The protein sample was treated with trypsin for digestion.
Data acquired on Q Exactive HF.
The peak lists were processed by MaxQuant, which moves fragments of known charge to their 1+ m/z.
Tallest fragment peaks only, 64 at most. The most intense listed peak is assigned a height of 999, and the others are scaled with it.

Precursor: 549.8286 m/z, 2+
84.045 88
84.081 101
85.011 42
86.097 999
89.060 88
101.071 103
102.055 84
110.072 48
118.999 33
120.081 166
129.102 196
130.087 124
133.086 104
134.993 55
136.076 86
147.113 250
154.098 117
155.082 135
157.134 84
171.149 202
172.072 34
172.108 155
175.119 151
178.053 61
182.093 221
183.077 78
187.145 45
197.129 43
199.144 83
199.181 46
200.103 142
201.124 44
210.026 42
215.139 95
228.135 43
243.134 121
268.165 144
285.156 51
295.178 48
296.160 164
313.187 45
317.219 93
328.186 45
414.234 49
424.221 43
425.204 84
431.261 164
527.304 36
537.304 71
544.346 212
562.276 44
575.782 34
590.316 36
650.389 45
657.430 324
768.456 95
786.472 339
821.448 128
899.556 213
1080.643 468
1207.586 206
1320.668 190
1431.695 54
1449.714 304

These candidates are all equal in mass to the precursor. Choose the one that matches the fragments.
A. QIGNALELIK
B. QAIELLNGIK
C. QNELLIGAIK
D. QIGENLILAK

B - QAIELLNGIK.

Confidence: almost certain
Identified fragments: 84.045 (Imm-E-H2O), 84.081 (Imm-K-NH3), 86.097 (Imm-L/I), 101.071 (a(1)), 102.055 (Imm-E), 129.102 (y(1)-H2O), 130.087 (y(1)-NH3), 147.113 (y(1)), 172.072 (int(NG)), 172.108 (a(2)), 182.093 (b(2)-H2O), 183.077 (b(2)-NH3), 200.103 (b(2)), 215.139 (int(IE-CO)), 228.135 (int(LN)), 243.134 (int(IE)), 285.156 (int(LNG)), 295.178 (b(3)-H2O), 296.160 (b(3)-NH3), 313.187 (b(3)), 317.219 (y(3)), 414.234 (y(4)-NH3), 424.221 (b(4)-H2O), 425.204 (b(4)-NH3), 431.261 (y(4)), 537.304 (b(5)-H2O), 544.346 (y(5)), 650.389 (b(6)-H2O), 657.430 (y(6)), 768.456 (y(7)-H2O), 786.472 (y(7)), 821.448 (b(8)-H2O), 899.556 (y(8))